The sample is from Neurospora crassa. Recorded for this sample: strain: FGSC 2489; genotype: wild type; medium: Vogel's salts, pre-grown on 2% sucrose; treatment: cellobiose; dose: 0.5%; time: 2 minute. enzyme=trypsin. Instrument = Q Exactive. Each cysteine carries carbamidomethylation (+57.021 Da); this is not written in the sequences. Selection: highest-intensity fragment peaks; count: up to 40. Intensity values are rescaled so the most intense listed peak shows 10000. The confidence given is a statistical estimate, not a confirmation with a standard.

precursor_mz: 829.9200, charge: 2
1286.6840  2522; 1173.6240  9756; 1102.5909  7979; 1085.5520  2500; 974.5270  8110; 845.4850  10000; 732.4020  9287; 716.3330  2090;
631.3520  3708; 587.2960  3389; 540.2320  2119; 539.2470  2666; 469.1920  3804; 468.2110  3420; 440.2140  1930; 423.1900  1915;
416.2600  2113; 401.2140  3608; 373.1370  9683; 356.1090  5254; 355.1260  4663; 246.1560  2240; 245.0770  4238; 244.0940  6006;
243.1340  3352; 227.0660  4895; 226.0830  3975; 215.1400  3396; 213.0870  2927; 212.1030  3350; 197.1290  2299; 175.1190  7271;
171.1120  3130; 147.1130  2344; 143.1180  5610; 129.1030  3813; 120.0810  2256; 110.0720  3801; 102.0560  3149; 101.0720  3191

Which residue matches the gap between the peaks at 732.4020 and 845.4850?
The observed gap, 113.0830, agrees with the residue mass of leucine or isoleucine (L/I), 113.0841.

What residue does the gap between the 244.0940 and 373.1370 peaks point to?
Gap of 129.0430 observed, consistent with residue mass 129.0426 for glutamate (E).

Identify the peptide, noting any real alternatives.
QDELAQELTTNGLAR [99%]

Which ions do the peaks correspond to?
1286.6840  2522 ?; 1173.6240  9756 y11+; 1102.5909  7979 y10+; 1085.5520  2500 y10-NH3+; 974.5270  8110 y9+; 845.4850  10000 y8+; 732.4020  9287 y7+; 716.3330  2090 ?;
631.3520  3708 y6+; 587.2960  3389 ?; 540.2320  2119 b5-NH3+; 539.2470  2666 b5-H2O+; 469.1920  3804 b4-NH3+; 468.2110  3420 b4-H2O+; 440.2140  1930 ?; 423.1900  1915 ?;
416.2600  2113 y4+; 401.2140  3608 ?; 373.1370  9683 b3+; 356.1090  5254 b3-NH3+; 355.1260  4663 b3-H2O+; 246.1560  2240 y2+; 245.0770  4238 DE internal; 244.0940  6006 b2+;
243.1340  3352 EL internal; 227.0660  4895 b2-NH3+; 226.0830  3975 b2-H2O+; 215.1400  3396 LT internal; 213.0870  2927 ?; 212.1030  3350 ?; 197.1290  2299 LT-H2O internal; 175.1190  7271 y1+;
171.1120  3130 GL internal; 147.1130  2344 ?; 143.1180  5610 GL-CO internal; 129.1030  3813 ?; 120.0810  2256 ?; 110.0720  3801 ?; 102.0560  3149 imm E; 101.0720  3191 a1+

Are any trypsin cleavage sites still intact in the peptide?
The peptide contains none.

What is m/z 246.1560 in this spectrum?
The signal at m/z 246.1560 is annotated y2+: the last 2 residues (AR), charge 1+.

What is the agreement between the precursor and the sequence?
Taking 829.9208 as the calculated m/z, the error equals -1.0 ppm.